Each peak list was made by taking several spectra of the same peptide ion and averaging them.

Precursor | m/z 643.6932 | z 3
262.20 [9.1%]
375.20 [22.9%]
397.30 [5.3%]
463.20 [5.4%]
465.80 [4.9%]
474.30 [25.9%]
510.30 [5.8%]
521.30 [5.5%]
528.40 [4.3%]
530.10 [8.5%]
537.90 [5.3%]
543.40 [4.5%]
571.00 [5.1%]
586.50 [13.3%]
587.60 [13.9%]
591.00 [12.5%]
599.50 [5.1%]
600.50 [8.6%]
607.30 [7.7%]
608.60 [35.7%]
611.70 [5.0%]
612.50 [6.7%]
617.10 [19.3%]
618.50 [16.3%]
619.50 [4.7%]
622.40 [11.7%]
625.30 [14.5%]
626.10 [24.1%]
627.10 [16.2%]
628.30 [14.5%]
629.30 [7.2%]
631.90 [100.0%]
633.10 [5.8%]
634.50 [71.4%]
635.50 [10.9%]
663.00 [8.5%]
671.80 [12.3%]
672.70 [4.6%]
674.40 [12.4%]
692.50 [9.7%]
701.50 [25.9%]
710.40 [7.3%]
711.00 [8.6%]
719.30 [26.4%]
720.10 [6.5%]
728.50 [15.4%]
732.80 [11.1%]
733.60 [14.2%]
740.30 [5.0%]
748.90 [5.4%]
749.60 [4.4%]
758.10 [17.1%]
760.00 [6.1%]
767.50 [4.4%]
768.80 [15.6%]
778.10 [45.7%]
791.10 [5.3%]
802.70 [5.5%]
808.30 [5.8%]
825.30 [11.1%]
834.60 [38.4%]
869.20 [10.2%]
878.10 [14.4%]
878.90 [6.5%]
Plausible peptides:
1. ELATLTELQQQSLVLSR: very high
Matched intensity: 34%
Cleavages seen: 11 of 16
Protein match: Actin-like protein arp5 (arp5, Q9Y7X8)
Protein positions: 309-325
Residues the ladder does not order: E1-T4, T6-E7
Peak labels: [(262.20, "y2 +SR"), (375.20, "y3 +L"), (474.30, "y4 +V"), (674.40, "y6 +SL"), (465.80, "y8^2+ +QQ"), (530.10, "y9^2+ +Q"), (586.50, "y10^2+ +L"), (701.50, "y12^2+ +TE"), (758.10, "y13^2+ +L"), (528.40, "b5"), (671.80, "b12^2+"), (728.50, "b13^2+ +L"), (778.10, "b14^2+ +V"), (834.60, "b15^2+ +L"), (878.10, "b16^2+ +S"), (692.50, "y12-H2O^2+"), (510.30, "b5-H2O"), (663.00, "b12-H2O^2+"), (869.20, "b16-H2O^2+")]

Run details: The sample was taken from Schizosaccharomyces pombe. Peptide fragmentation: CID. The fragment scans are low resolution (about ±0.5 m/z).